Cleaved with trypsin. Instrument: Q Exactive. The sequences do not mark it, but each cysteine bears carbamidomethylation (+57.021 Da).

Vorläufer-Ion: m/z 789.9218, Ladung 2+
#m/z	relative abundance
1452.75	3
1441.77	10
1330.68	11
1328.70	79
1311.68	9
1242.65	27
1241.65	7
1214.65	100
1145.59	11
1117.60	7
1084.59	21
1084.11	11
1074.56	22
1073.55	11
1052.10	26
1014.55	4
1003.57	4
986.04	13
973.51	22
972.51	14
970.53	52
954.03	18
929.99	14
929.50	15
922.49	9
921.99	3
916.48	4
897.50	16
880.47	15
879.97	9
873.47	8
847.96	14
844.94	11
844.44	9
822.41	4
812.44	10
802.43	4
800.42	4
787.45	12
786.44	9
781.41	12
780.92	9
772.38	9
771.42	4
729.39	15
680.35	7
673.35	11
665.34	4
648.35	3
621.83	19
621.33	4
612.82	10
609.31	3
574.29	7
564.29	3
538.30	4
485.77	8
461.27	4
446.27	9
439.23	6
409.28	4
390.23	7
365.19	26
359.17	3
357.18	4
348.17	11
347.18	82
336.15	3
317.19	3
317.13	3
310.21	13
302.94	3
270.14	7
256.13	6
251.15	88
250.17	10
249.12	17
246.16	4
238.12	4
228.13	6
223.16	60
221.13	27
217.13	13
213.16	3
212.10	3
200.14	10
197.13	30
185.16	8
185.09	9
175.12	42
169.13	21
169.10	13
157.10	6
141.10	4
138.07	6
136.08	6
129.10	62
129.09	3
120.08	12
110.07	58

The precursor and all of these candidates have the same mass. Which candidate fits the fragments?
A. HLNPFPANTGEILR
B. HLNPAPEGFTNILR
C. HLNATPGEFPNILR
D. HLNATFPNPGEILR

Result: A, HLNPFPANTGEILR. Totals of matched b and y ions: 11 for A, 7 for B, 6 for C and 7 for D.

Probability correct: 99%
Peak identities: 1214.65 -> y11, 251.15 -> b2, 347.18 -> b3-H2O, 1328.70 -> y12, 223.16 -> a2, 110.07 -> Imm-H, 970.53 -> y9, 175.12 -> y1, 365.19 -> b3, 169.10 -> PA internal, 120.08 -> Imm-F, 781.41 -> p-NH3^2+, 1441.77 -> y13, 200.14 -> LN-CO internal, 780.92 -> p-H2O^2+, 1311.68 -> y12-NH3, 485.77 -> y9^2+, 1117.60 -> y10, 228.13 -> LN internal, 141.10 -> PA-CO internal, 802.43 -> y7, 359.17 -> NPF internal, 609.31 -> b5, 212.10 -> NP internal